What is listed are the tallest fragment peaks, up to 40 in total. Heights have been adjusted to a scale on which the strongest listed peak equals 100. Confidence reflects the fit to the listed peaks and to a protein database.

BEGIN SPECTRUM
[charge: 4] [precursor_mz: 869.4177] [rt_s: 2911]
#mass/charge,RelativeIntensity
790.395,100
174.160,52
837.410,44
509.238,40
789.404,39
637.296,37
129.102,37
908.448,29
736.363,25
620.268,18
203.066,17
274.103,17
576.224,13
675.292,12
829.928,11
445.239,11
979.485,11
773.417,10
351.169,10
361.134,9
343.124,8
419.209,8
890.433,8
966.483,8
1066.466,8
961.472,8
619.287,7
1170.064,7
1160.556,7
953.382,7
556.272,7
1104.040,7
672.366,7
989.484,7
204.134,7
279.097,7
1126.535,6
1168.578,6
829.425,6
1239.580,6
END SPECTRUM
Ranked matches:
#1 SDASSQVDYLANTQGQRTTLNSGTAATVQGTM[Oxidation]GK - 90%
Share of listed intensity explained: 64% | Cleavages seen: 15 of 33 | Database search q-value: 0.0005
Interpreted peaks: 129.102 y1-H2O, 203.066 b2, 204.134 y2, 274.103 b3, 279.097 int DY, 343.124 b4-H2O, 351.169 y3, 361.134 b4, 419.209 y8²⁺, 445.239 y5-CH4SO, 509.238 y5, 576.224 b6, 619.287 y6-H2O, 620.268 y6-NH3, 637.296 y6, 672.366 y7-CH4SO, 675.292 b7, 736.363 y7, 773.417 y8-CH4SO, 837.410 y8, 890.433 y9-H2O, 908.448 y9, 953.382 b9, 961.472 y10-H2O, 979.485 y10, 989.484 y20-NH3²⁺, 1066.466 b10, 1104.040 y22-NH3²⁺, 1239.580 b24-H2O²⁺

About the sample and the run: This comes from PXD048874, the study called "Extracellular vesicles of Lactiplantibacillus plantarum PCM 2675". Recorded for this sample: organism: Lactiplantibacillus plantarum; strain: PCM 2675; material: extracellular vesicles; medium: MRS agar. The digest was prepared with trypsin. The experiment used Q Exactive HF as its mass spectrometer.